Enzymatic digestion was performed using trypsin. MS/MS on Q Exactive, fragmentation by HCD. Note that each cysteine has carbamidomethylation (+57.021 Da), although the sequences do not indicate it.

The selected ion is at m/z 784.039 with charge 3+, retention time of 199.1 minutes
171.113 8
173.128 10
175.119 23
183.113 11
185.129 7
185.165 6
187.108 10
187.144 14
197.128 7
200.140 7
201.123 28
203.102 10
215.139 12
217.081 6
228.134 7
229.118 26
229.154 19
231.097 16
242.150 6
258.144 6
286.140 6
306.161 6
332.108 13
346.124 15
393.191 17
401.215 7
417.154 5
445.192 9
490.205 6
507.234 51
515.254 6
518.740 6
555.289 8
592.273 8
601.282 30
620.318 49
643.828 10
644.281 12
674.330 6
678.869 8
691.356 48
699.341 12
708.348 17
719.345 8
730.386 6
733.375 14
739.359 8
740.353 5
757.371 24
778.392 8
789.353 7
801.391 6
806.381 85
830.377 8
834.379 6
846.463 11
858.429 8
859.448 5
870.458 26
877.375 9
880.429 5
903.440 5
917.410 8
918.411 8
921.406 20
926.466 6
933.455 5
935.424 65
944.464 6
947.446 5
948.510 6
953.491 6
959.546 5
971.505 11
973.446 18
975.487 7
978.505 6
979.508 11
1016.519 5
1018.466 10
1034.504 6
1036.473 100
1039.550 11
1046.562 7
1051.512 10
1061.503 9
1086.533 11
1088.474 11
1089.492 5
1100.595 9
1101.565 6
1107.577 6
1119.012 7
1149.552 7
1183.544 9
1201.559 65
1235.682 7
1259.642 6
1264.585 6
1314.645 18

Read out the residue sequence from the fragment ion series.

Precursor: m/z 784.039; charge: 3+; neutral mass: 2349.095 Da.

The y series is read from the C-terminus and starts from water plus a proton (19.018):
y1 175.119: +156.101 = R
y2 306.161: +131.042 = M
y3 393.191: +87.030 = S
y4 507.234: +114.043 = N
y5 620.318: +113.084 = L/I
y6 691.356: +71.038 = A
y7 806.381: +115.025 = D
y8 935.424: +129.043 = E
y9 1036.473: +101.049 = T
y10 1149.552: +113.079 = L/I
y11 1264.585: +115.033 = D
MH+ - last y ion: 1085.52 = a gap that this step does not resolve

b ions in order from the N-terminus, measured from a proton (1.007):
b2 229.118: +228.111 = maybe D + L/I, or E + V, or M + P; order not shown
b3 286.140: +57.022 = G
b? 757.371: +471.231 = a gap that this step does not resolve
b? 870.458: +113.087 = L/I
b? 971.505: +101.047 = T
b? 1086.533: +115.028 = D
b? 1201.559: +115.026 = D
b? 1314.645: +113.086 = L/I

The steps fix [228.111]G[471.231]LTDDLTEDALNSMR, where a mass stands for residues that they leave open. Mass does not tell L from I, so L stands for either.

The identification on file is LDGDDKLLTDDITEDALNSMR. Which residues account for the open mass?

228.111 = LD (calculated 228.111)
471.231 = DDKL (calculated 471.233)
The peptide's calculated mass is 2349.101 Da.

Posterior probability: 0.99
Fragment ions:
  175.119 y1
  185.129 int. AL
  187.144 int. LT-28
  197.128 int. LT-18
  200.140 int. LN-28
  201.123 a2
  203.102 int. TE-28
  215.139 int. LT
  217.081 int. TD
  228.134 int. LN
  229.118 b2
  231.097 int. TE
  258.144 a3
  286.140 b3
  306.161 y2
  332.108 int. TDD
  346.124 int. TED
  393.191 y3
  445.192 int. LTDD
  490.205 y4-17
  507.234 y4
  518.740 y9^2
  592.273 b11-18^2
  601.282 b11^2
  620.318 y5
  674.330 y6-17
  691.356 y6
  699.341 b13-18^2
  708.348 b13^2
  739.359 b7-18
  740.353 b7-17
  757.371 b7
  789.353 y7-17
  806.381 y7
  830.377 b15^2
  870.458 b8
  917.410 y8-18
  918.411 y8-18 isotope
  935.424 y8
  953.491 b9-18
  971.505 b9
  975.487 y17^2
  1018.466 y9-18
  1036.473 y9
  1061.503 y19^2
  1086.533 b10
  1119.012 y20^2
  1149.552 y10
  1183.544 b11-18
  1201.559 b11
  1264.585 y11
  1314.645 b12